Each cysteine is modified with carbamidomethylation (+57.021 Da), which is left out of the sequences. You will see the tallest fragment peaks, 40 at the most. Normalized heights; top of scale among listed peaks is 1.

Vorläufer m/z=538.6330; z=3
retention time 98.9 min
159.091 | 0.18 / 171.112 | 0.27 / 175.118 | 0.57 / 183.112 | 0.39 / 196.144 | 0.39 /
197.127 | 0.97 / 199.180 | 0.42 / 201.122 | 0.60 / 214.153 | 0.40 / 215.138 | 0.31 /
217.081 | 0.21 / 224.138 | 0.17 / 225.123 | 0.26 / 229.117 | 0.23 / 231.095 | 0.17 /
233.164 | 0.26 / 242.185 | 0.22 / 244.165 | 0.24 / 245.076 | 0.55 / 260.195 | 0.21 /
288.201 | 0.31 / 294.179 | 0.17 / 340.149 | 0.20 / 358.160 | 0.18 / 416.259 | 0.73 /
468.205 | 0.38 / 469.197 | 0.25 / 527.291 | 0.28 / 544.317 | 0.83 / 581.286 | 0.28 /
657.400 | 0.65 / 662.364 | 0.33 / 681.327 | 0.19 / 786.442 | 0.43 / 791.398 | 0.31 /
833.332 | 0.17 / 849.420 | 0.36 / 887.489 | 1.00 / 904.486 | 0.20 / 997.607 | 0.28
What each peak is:
* 887.489 = y7
* 544.317 = y4
* 416.259 = y3
* 657.400 = y5
* 201.122 = LD-CO internal
* 175.118 = y1
* 245.076 = DE internal
* 786.442 = y6
* 214.153 = a2
* 468.205 = b4-H2O
* 288.201 = y2
* 581.286 = b5-H2O
* 527.291 = y4-NH3
* 225.123 = b2-NH3
* 229.117 = LD internal
* 242.185 = LK internal
* 217.081 = DE-CO internal
* 340.149 = b3-NH3
* 358.160 = LDE internal
* 224.138 = b2-H2O
* 231.095 = TE internal
Best match: QLDELKTELQQLR, very strong
Mods: none; Chemical formula: C69H120N20O24; Calculated monoisotopic mass: 1612.8784 Da; Error: -0.8 ppm; Explained intensity: 60%; Cleavages seen: 7 of 12; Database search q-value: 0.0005; Neutral mass: 1612.877 Da

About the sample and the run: Protease: trypsin. Run on Q Exactive, fragmented with HCD.